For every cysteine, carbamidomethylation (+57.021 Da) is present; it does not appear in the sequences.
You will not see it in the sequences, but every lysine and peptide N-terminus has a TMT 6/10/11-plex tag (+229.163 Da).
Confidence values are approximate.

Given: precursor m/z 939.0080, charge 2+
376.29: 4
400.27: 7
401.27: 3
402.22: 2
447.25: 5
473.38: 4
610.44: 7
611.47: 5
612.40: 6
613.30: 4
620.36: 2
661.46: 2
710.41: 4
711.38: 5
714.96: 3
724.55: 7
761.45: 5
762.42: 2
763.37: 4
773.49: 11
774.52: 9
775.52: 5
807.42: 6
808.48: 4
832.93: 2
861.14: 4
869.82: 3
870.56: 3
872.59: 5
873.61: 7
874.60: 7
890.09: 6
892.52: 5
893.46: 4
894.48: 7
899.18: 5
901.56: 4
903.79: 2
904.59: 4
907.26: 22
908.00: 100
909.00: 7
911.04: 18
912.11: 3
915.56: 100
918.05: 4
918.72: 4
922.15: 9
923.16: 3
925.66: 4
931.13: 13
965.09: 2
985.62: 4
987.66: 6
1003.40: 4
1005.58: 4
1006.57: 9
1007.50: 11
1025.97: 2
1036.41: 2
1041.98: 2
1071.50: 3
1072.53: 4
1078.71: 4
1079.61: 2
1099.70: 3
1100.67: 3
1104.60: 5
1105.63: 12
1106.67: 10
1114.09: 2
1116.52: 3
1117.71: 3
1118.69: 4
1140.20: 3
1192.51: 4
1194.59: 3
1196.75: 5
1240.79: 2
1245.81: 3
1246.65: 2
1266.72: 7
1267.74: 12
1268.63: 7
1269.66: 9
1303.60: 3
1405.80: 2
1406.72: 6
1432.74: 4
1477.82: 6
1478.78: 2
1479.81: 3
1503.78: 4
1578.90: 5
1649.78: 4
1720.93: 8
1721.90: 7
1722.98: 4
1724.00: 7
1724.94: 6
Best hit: ATACQMLVYYAK (confidence 0.90)
PTMs: only the fixed ones | Elemental formula: C79[13C]8H139N17[15N]2O22S2 | Theoretical neutral mass: 1875.9993 Da | Precursor error: +1.2 ppm | Matched intensity: 13% | Species: Homo sapiens | Observed mass: 1876.001 Da | Residues whose order the peaks leave open: A1-A3, C4-Q5
Ions assigned: y1+ = 376.29, y2+ = 447.25, b3+ = 473.38, y3+ = 610.44, b5+ = 761.45, b5+ isotope = 762.42, y4+ = 773.49, y5+ = 872.59, b6+ = 892.52, y6+ = 985.62, b7+ = 1005.58, y7-NH3+ = 1099.70, y7-NH3+ isotope = 1100.67, b8+ = 1104.60, y7+ = 1116.52, y7+ isotope = 1117.71, b9+ = 1267.74, b9+ isotope = 1268.63

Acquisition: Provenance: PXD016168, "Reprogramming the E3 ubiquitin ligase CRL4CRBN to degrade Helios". Species sampled: Homo sapiens. Experimental condition: run type: fraction series; strain: Jurkat; material: cells; health: T-cell acute lymphoblastic leukemia cell line; time: 4 hours; tmt channels: vehicle (DMSO) x3, ALV1 1 µM, ALV2 1 µM; fraction: 15. The protease here was trypsin. The measurements used Orbitrap Fusion Lumos as the mass spectrometer and CID for fragmentation. Fragment m/z values are accurate only to about 0.5.